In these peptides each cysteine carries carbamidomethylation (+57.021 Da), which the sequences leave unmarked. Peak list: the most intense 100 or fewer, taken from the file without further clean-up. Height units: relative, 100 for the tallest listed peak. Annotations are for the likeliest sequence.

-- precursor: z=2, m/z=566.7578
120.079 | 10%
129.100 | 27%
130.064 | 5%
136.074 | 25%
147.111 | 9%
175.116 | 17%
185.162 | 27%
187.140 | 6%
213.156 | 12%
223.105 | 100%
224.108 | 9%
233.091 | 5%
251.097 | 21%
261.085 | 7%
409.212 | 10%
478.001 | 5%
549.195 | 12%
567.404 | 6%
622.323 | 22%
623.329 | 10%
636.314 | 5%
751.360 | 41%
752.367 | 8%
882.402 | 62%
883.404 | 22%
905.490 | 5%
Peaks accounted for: 175.116 -> y1, 409.212 -> y3, 622.323 -> y5, 751.360 -> y6, 882.402 -> y7, 251.097 -> b2, 233.091 -> b2-H2O, 223.105 -> a2, 261.085 -> int ME, 120.079 -> immonium F, 136.074 -> immonium Y, 224.108 -> a2 iso1, 623.329 -> y5 iso1, 752.367 -> y6 iso1, 883.404 -> y7 iso1
Peptide: SYMENVFSR
How sure: 0.99
Calculated mass: 1131.5019 Da
Cleavages seen: 5 of 8
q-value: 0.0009
Observed mass: 1131.501 Da
Order not shown by the fragments: S1-Y2, N5-V6, F7-S8

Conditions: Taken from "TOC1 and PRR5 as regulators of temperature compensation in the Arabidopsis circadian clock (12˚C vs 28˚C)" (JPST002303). The biological source of the sample is Arabidopsis thaliana. The peptides result from digestion with trypsin. The peptide ions were fragmented by HCD; the mass spectrometer was Orbitrap Exploris 480.